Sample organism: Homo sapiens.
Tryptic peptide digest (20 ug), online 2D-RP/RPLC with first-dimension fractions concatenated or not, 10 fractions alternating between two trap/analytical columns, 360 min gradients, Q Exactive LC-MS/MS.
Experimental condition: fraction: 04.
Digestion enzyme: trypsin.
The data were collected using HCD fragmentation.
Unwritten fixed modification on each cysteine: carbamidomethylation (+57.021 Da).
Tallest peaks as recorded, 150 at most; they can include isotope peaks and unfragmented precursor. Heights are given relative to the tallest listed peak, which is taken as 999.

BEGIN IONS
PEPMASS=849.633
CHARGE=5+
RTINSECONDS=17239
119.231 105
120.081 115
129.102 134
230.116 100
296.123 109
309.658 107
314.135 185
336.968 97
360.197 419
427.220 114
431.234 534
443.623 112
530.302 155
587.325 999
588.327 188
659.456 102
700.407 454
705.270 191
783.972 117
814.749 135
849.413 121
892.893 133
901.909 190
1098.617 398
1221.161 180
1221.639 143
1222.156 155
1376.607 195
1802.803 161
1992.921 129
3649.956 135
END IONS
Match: IDSYQEPFTHSAPESIPDTFEDAVNILKPSTIIGVAGAGR isolated at M+1 (tentative, 60%)
Observed mass: 4243.129 Da (M+1 peak)
Matched peaks: y4 360.197; y5 431.234; y6 530.302; y7 587.325; y8 700.407; y12 1098.617; y16(2+) 783.972; y24(2+) 1221.161; b12 1376.607; b16 1802.803; b16(2+) 901.909; internal PES-H2O 296.123; internal PES 314.135; internal PESI 427.220; internal PDTFED 705.270; imm(F) 120.081; y7 isotope 588.327